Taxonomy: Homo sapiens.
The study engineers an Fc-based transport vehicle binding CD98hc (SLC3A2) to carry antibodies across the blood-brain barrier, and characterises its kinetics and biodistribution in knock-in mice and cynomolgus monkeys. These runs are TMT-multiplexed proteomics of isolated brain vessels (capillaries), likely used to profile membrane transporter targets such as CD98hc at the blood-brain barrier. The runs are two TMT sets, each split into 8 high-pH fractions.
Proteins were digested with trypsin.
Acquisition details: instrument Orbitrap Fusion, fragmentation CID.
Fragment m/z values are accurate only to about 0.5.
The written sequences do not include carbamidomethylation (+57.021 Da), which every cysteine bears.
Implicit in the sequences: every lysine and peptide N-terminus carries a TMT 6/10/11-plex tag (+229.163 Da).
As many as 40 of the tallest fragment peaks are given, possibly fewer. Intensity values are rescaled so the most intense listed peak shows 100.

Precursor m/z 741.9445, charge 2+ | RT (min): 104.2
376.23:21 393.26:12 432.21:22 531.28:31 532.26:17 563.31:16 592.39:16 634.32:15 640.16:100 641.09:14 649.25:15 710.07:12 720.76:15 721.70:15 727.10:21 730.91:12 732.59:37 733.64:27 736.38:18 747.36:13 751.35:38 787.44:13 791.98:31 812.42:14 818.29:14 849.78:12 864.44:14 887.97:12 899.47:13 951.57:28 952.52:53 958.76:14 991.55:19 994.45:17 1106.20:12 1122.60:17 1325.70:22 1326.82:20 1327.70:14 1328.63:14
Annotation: 376.23 (y1 +K), 649.25 (y3 +CL), 736.38 (y4 +S), 991.55 (y7 +AAI), 393.26 (b1 +Y), 563.31 (b3 +VA), 634.32 (b4 +A), 747.36 (b5 +I), 994.45 (b7 +SC), 732.59 (precursor-H2O(2+))
Sequence: YVAAISCLK (99%)
Elemental formula: C62[13C]8H117N13[15N]2O17S
Calculated monoisotopic mass: 1481.8682 Da
Precursor mass error: +4.2 ppm
Cleavages seen: 8 of 8
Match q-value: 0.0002
Taxon: Homo sapiens
Observed mass: 1481.874 Da
Stretches of unproven order: none